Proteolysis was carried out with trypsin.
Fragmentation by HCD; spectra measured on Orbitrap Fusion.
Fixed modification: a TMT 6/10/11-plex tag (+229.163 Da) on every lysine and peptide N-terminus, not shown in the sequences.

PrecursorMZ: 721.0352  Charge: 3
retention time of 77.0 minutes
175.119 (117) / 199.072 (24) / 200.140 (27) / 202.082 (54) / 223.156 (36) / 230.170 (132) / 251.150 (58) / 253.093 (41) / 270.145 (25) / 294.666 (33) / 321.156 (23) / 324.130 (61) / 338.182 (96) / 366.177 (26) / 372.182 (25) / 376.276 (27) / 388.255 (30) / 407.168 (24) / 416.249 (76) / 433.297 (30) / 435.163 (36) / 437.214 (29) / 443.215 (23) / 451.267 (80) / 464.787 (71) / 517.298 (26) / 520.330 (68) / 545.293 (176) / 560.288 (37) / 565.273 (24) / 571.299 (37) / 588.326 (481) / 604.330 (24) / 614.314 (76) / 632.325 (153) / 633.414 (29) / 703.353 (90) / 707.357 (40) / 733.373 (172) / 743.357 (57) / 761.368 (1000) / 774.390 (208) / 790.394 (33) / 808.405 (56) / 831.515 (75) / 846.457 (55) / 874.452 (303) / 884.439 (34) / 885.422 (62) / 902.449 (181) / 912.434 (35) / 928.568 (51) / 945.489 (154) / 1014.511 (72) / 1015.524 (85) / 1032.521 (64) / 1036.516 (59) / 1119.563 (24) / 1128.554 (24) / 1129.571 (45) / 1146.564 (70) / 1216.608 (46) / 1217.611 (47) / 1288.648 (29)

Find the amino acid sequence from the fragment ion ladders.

Precursor at m/z 721.0352 and 3+, hence neutral mass 2160.084 Da.

y series, read from the C-terminus, beginning at water plus a proton (19.018):
y1 175.119: +156.101 = R
y2 338.182: +163.063 = Y
y3 451.267: +113.085 = L/I
y4 588.326: +137.059 = H
y5 703.353: +115.027 = D
y6 774.390: +71.037 = A
y7 902.449: +128.059 = Q
y8 1015.524: +113.075 = L/I
y9 1129.571: +114.047 = N
y10 1216.608: +87.037 = S
From the end of the y ladder to the whole peptide (MH+): 944.48 = an unassigned stretch

b series, reading in from the N-terminus, initial value a proton (1.007):
b1 416.249: +415.242 = W with the terminal +229.16
b2 545.293: +129.044 = E
b3 632.325: +87.032 = S
b4 761.368: +129.043 = E
b5 874.452: +113.084 = L/I
b6 945.489: +71.037 = A
b7 1032.521: +87.032 = S
b8 1146.564: +114.043 = N

We match the spectrum to WESEIASNLQADHLYR, calculated mass 2160.080 Da. The masses do not tell L from I, so that choice is not read from the ladders.

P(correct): 0.99
Ion assignments:
* 175.119 = y1
* 202.082 = int(SN)
* 223.156 = int(HL-CO)
* 230.170 = tag ion
* 251.150 = int(HL)
* 253.093 = int(DH)
* 294.666 = y4^2
* 321.156 = y2-NH3
* 324.130 = int(ADH)
* 338.182 = y2
* 366.177 = int(DHL)
* 388.255 = a1
* 416.249 = b1
* 437.214 = int(ADHL)
* 443.215 = y7-NH3^2
* 451.267 = y3
* 517.298 = a2
* 545.293 = b2
* 571.299 = y4-NH3
* 588.326 = y4
* 604.330 = a3
* 614.314 = b3-H2O
* 632.325 = b3
* 703.353 = y5
* 733.373 = a4
* 743.357 = b4-H2O
* 761.368 = b4
* 774.390 = y6
* 846.457 = a5
* 874.452 = b5
* 884.439 = y7-H2O
* 885.422 = y7-NH3
* 902.449 = y7
* 945.489 = b6
* 1014.511 = b7-H2O
* 1015.524 = y8
* 1032.521 = b7
* 1128.554 = b8-H2O
* 1129.571 = y9
* 1146.564 = b8
* 1216.608 = y10
* 1217.611 = y10 iso1